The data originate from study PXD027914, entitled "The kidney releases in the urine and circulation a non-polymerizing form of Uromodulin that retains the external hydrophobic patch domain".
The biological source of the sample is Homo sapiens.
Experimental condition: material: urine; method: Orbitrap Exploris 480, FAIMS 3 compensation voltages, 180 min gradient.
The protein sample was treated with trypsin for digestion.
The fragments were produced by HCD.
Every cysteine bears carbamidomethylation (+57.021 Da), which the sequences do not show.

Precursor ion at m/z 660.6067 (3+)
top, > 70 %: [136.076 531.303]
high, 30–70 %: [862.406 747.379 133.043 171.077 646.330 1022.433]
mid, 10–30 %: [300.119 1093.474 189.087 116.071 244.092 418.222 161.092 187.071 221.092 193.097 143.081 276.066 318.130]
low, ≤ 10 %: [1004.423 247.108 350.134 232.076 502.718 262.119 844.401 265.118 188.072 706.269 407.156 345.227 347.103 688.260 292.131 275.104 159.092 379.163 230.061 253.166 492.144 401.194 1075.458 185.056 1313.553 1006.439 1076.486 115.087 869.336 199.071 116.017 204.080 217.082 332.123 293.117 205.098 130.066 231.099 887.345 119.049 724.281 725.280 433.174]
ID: STEYGEGYACDTDLRGW, probability 99%
Modifications: only the fixed ones; Molecular formula: C84H118N22O32S; Theoretical neutral mass: 1978.8003 Da; Observed mass: 1978.798 Da; Termini: one end was not made by the enzyme; Stretches of unproven order: S1-T2, Y4-E6
Matched peaks:
| m/z | ion |
|---|---|
| 205.098 | y1 |
| 262.119 | y2 |
| 418.222 | y3 |
| 531.303 | y4 |
| 646.330 | y5 |
| 747.379 | y6 |
| 862.406 | y7 |
| 1022.433 | y8 |
| 1093.474 | y9 |
| 1313.553 | y11 |
| 189.087 | b2 |
| 318.130 | b3 |
| 724.281 | b7 |
| 887.345 | b8 |
| 401.194 | y3-NH3 |
| 844.401 | y7-H2O |
| 1004.423 | y8-H2O |
| 502.718 | y8-H2O^2 |
| 1075.458 | y9-H2O |
| 171.077 | b2-H2O |
| 300.119 | b3-H2O |
| 706.269 | b7-H2O |
| 869.336 | b8-H2O |
| 161.092 | a2 |
| 187.071 | internal-GE |
| 193.097 | internal-YG-CO |
| 199.071 | internal-DT-H2O |
| 204.080 | internal-AC-CO |
| 217.082 | internal-DT |
| 221.092 | internal-YG |
| 231.099 | internal-TE |
| 232.076 | internal-AC |
| 244.092 | internal-GEG |
| 276.066 | internal-CD |
| 292.131 | internal-GYA |
| 332.123 | internal-EYG-H2O |
| 347.103 | internal-ACD |
| 350.134 | internal-EYG |
| 407.156 | internal-YGEG |
| 133.043 | immonium C(cam) |
| 136.076 | immonium Y |
| 159.092 | immonium W |